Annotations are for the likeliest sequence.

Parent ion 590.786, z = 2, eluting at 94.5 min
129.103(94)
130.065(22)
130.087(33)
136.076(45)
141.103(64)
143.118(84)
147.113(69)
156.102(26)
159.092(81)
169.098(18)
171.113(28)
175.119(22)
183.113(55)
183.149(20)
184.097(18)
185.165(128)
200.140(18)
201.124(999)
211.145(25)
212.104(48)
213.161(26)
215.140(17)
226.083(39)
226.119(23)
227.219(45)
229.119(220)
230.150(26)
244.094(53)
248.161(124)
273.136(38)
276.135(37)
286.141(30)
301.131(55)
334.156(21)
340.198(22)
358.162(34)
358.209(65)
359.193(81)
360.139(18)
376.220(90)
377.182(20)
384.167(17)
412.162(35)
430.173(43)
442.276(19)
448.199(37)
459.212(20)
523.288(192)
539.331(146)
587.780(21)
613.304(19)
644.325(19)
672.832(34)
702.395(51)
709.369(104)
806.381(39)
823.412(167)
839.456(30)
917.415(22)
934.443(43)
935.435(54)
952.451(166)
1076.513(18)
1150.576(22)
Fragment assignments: 147.113: y1+ +K | 248.161: y2+ +T | 376.220: y3+ +Q | 523.288: y4+ +F | 709.369: y5+ +W | 823.412: y6+ +N | 952.451: y7+ +E | 229.119: b2+ +DL | 358.162: b3+ +E | 129.103: y1-H2O+ | 130.087: y1-NH3+ | 230.150: y2-H2O+ | 358.209: y3-H2O+ | 359.193: y3-NH3+ | 806.381: y6-NH3+ | 934.443: y7-H2O+ | 935.435: y7-NH3+ | 201.124: a2+ | 226.083: internal-EN-H2O | 244.094: internal-EN | 273.136: internal-NW-CO | 276.135: internal-FQ | 301.131: internal-NW | 334.156: internal-WF | 377.182: internal-FQT | 412.162: internal-ENW-H2O | 430.173: internal-ENW | 448.199: internal-NWF | 159.092: imm(W)
Match: DLENWFQTK, probability 0.99
Share of listed intensity explained: 71%
Bond coverage: 7 of 8
Taxon: Danio rerio
Order not shown by the fragments: D1-L2

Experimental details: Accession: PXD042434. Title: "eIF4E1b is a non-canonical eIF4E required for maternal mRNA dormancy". Biological source: Danio rerio. Enzyme used for proteolysis: trypsin. Peptides were fragmented with HCD.